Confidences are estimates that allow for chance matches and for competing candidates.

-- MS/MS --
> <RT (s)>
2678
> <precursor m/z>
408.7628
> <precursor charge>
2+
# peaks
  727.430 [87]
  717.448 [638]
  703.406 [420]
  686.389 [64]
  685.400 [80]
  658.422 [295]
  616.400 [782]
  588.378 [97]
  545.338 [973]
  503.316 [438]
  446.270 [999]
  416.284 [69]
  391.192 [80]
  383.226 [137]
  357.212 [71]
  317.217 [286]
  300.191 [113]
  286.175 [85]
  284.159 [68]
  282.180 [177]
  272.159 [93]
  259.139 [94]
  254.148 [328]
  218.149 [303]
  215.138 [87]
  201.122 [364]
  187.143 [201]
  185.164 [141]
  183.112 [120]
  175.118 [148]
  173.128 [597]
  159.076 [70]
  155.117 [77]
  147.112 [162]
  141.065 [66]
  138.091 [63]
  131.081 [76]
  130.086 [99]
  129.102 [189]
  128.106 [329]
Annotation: 147.112 = y1+ +K, 218.149 = y2+ +A, 317.217 = y3+ +V, 416.284 = y4+ +V, 503.316 = y5+ +S, 616.400 = y6+ +L, 717.448 = y7+ +T, 201.122 = b2+ +VT, 129.102 = y1-H2O+, 130.086 = y1-NH3+, 300.191 = y3-NH3+, 183.112 = b2-H2O+, 383.226 = b4-H2O+, 173.128 = a2+, 187.143 = int TL-CO, 215.138 = int TL, 286.175 = int SVV, 357.212 = int SVVA
Interpretation: VTLSVVAK - near certain
Modifications: none; Calculated monoisotopic mass: 815.5117 Da; Precursor mass error: -0.7 ppm; Matched intensity: 50%; Bond coverage: 7 of 7; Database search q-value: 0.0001; Protein: Protease, insulinase family/protease, insulinase family (VC_0554, Q9KUG7); Protein positions: 458-465; Taxon: Vibrio cholerae; Order taken from the database: none

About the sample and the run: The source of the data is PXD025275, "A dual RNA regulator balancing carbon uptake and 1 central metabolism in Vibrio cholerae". The sample was sourced from Vibrio cholerae O1 biovar El Tor str. N16961. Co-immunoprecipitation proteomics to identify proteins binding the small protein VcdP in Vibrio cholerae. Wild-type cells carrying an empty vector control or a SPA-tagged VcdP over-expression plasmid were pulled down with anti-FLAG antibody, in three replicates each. The proteins were cleaved with trypsin. MS2 spectra: HCD, acquired on Q Exactive Plus.